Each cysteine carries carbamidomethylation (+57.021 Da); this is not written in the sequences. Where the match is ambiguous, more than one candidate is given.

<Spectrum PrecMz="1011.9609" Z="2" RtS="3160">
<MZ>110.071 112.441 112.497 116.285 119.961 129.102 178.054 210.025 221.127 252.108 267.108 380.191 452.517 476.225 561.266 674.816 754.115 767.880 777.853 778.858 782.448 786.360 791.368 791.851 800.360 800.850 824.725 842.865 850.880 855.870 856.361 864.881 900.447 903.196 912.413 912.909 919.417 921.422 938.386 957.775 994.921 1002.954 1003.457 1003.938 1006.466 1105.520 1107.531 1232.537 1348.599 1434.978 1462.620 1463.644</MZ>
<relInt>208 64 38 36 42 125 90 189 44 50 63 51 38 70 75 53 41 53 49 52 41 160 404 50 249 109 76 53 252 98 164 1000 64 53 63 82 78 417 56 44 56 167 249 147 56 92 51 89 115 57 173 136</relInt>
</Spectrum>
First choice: TMSRSLDGASVNENHEIY
Probability correct: 99%
Modified residues: none; Formula: C83H131N25O32S; Error: -2.0 ppm; Explained intensity: 62%; Backbone bonds with an ion: 10 of 17
Fragment ions: 110.071 -> imm(H), 252.108 -> int. NH, 267.108 -> int. HE, 380.191 -> int. HEI, 476.225 -> b4, 561.266 -> y4, 674.816 -> b13++, 791.368 -> b7, 791.851 -> b15-NH3++, 800.360 -> b15++, 855.870 -> b16-H2O++, 856.361 -> b16-NH3++, 864.881 -> b16++, 912.413 -> b17-H2O++, 912.909 -> b17-NH3++, 919.417 -> b9, 921.422 -> b17++, 1002.954 -> precursor-H2O++, 1003.457 -> precursor-NH3++, 1006.466 -> b10, 1105.520 -> b11, 1232.537 -> y11, 1348.599 -> b13

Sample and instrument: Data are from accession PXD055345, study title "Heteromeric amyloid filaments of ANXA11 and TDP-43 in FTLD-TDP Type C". Sampled organism(s): Homo sapiens. Conditions of this sample: material: prefrontal cortex, sarkosyl-insoluble filament extract; clinical group: FTLD-TDP type C; extract: sarkosyl-insoluble, chymotrypsin digest; fraction: 2. Cleaved with chymotrypsin. Run on Q Exactive Plus, fragmented with HCD.